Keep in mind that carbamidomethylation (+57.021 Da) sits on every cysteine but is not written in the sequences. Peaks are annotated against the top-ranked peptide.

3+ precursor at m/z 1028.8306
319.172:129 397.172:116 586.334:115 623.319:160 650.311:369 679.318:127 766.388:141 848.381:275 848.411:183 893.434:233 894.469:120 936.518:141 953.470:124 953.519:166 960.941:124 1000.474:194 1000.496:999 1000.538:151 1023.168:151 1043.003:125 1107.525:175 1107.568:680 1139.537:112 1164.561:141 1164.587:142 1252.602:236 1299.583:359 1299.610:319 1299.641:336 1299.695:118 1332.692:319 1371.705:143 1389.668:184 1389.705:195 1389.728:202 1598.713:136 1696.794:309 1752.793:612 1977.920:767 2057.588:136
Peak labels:
319.17  y3
586.33  y6
1000.50  y10
1299.61  y13
650.31  y13²⁺
1598.71  y16
848.38  y17²⁺
1752.79  y18
960.94  y20²⁺
1977.92  y21
1252.60  y27²⁺
766.39  b8
1107.57  b12
1164.59  b13
1332.69  b15
1389.71  b16
1371.71  b16-H2O
1023.17  p-NH3³⁺
397.17  int(PP[Oxidation]GE)
Suggested sequence: GPQGLQGQQGGVGPAGPP[Oxidation]GEP[Oxidation]GEP[Oxidation]GPM[Oxidation]GPIGSR
Chance of being right: 25%
Not ruled out: GPQGLQGQQGGVGPAGPP[Oxidation]GEP[Oxidation]GEP[Oxidation]GP[Oxidation]MGPIGSR - 15%
The fragments leave the site open.
Observed mass: 3083.470 Da

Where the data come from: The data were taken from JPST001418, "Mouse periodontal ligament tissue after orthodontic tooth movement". In terms of species, the sample is from Mus musculus. The study profiles the extracellular matrix proteome of mouse molar periodontal ligament and how it changes under mechanical loading. Orthodontic tooth movement was induced with a coil spring for 14 days, the contralateral molar served as control, and the mesial (compression) and distal (tension) sides of the ligament were laser-microdissected and analysed separately. Conditions of this sample: strain: C57BL/6J; material: periodontal ligament, mesial side (compression); treatment: none (contralateral control molar); time: 14 days. Digestion was done with trypsin. Instrument: TripleTOF 5600.